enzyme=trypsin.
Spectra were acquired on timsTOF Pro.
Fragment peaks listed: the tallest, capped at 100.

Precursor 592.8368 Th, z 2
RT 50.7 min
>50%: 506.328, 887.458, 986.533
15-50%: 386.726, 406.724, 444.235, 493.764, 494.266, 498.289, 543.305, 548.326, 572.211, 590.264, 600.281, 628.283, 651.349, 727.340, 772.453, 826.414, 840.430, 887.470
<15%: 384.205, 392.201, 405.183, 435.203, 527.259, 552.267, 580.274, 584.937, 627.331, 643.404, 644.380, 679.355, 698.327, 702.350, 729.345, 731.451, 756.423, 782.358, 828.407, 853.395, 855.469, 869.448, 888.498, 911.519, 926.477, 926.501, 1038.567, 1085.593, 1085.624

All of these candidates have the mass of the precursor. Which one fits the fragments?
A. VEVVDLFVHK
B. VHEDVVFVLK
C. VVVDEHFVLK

C - VVVDEHFVLK.

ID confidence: 99%
Peak labels: 384.205 HFV internal; 386.726 y6(2+); 444.235 y7(2+); 493.764 y8(2+); 494.266 y8(2+) 13C; 506.328 y4; 543.305 y9(2+); 643.404 y5; 826.414 b7; 869.448 y7-H2O; 887.458 y7; 986.533 y8; 1038.567 b9; 1085.593 y9